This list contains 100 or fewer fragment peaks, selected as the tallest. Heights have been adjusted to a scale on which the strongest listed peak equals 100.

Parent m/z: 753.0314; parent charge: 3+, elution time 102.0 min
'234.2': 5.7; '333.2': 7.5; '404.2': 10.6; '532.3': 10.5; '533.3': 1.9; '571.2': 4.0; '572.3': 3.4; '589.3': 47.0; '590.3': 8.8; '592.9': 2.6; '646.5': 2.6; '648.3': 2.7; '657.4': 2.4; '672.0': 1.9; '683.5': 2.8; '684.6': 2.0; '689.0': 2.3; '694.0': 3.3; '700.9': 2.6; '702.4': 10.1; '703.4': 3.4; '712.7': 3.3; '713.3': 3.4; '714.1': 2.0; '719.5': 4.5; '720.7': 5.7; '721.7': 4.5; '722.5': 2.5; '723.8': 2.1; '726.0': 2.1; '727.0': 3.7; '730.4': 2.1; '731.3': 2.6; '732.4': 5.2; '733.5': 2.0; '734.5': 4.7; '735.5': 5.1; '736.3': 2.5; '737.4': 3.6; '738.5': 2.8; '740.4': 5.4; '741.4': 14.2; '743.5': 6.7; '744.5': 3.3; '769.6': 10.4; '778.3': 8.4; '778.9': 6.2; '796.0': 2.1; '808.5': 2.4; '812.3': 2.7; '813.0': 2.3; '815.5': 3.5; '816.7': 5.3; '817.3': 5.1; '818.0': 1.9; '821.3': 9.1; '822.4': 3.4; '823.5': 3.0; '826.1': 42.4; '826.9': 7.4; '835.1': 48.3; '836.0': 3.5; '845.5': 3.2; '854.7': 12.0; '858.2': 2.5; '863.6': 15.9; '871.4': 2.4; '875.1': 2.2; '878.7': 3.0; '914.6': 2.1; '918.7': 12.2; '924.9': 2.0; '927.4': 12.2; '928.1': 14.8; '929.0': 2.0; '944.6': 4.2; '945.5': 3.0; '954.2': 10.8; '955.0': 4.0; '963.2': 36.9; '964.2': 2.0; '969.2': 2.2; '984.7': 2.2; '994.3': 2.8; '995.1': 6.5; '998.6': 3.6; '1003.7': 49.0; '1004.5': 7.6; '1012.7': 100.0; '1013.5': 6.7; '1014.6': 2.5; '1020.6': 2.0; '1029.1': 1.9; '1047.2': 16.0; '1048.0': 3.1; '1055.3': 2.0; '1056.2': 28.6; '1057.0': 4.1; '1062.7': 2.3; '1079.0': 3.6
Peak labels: 234.2 is y2 +SK; 333.2 is y3 +V; 404.2 is y4 +A; 532.3 is y5 +Q; 589.3 is y6 +G; 702.4 is y7 +L; 815.5 is y8 +L; 944.6 is y9 +E; 835.1 is b14 2+; 863.6 is b15 2+ +G; 927.4 is b16 2+ +Q; 963.2 is b17 2+ +A; 1012.7 is b18 2+ +V; 1056.2 is b19 2+ +S; 826.1 is b14-H2O 2+; 954.2 is b17-H2O 2+; 1003.7 is b18-H2O 2+; 1047.2 is b19-H2O 2+; 778.3 is b13 2+ or a7; 854.7 is b15-H2O 2+ or b15-NH3 2+; 918.7 is b16-H2O 2+ or b16-NH3 2+; 533.3 is y5 13C; 590.3 is y6 13C; 703.4 is y7 13C; 945.5 is y9 13C
Possible peptides:
  HFDTASFYNTEELLGQAVSK (prob. 0.99)
Formula: C101H149N25O34; Calculated monoisotopic mass: 2256.0699 Da; Mass error: +1.1 ppm; Explained intensity: 64%; Cleavages seen: 9 of 19; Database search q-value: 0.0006; Protein match: NADP-dependent oxidoreductase domain-containing protein (KIW84_074150, A0A9D4VRG1); Position in protein: 43-62; Taxon: Pisum sativum; Observed mass: 2256.072 Da; Order taken from the database: H1-E11

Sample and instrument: The origin of the sample is Lathyrus oleraceus. Conditions of this sample: strain: k-3358 (low responsive); material: root; treatment: Rhizobium leguminosarum bv. viciae RCAM 1026 + arbuscular mycorrhizal fungi; time: 4 weeks growth; medium: non-sterile soil. Digested with trypsin. Instrument = LTQ Orbitrap; fragmentation = CID. The fragment scans are low resolution (about ±0.5 m/z).